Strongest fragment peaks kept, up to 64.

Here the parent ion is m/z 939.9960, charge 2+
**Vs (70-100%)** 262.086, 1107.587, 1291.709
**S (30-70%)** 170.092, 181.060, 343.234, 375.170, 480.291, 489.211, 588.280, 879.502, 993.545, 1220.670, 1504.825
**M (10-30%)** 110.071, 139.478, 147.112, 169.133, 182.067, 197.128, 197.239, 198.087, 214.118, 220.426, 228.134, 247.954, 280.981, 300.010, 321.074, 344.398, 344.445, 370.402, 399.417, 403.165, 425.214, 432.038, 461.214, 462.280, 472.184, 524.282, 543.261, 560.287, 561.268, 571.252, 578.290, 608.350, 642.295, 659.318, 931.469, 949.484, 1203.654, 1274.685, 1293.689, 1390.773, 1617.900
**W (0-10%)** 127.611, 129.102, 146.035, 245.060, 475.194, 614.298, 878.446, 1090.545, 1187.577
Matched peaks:
m/z 147.112: y1
m/z 343.234: y3
m/z 480.291: y4
m/z 608.350: y5
m/z 879.502: y8
m/z 993.545: y9
m/z 1107.587: y10
m/z 1220.670: y11
m/z 1291.709: y12
m/z 1390.773: y13
m/z 1504.825: y14
m/z 1617.900: y15
m/z 262.086: b2
m/z 375.170: b3
m/z 489.211: b4
m/z 588.280: b5
m/z 659.318: b6
m/z 129.102: y1-H2O
m/z 462.280: y4-H2O
m/z 1203.654: y11-NH3
m/z 1274.685: y12-NH3
m/z 198.087: b2-CH4SO
m/z 245.060: b2-NH3
m/z 425.214: b4-CH4SO
m/z 472.184: b4-NH3
m/z 524.282: b5-CH4SO
m/z 571.252: b5-NH3
m/z 642.295: b6-NH3
m/z 461.214: a4
m/z 560.287: a5
m/z 169.133: int. PV-CO
m/z 197.128: int. PV
m/z 214.118: int. NV
m/z 228.134: int. IN
m/z 110.071: immonium H
Best hit: NM[Oxidation]INVALNNGTLQHPVK
Match confidence: 0.99
PTMs: oxidation on M2
Elemental formula: C80H135N25O25S
Share of listed intensity explained: 71%
Backbone bonds with an ion: 12 of 16
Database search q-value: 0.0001
Observed mass: 1877.977 Da

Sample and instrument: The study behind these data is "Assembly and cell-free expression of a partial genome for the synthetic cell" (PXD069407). Cleavage enzyme: trypsin. Spectrometer: Q Exactive.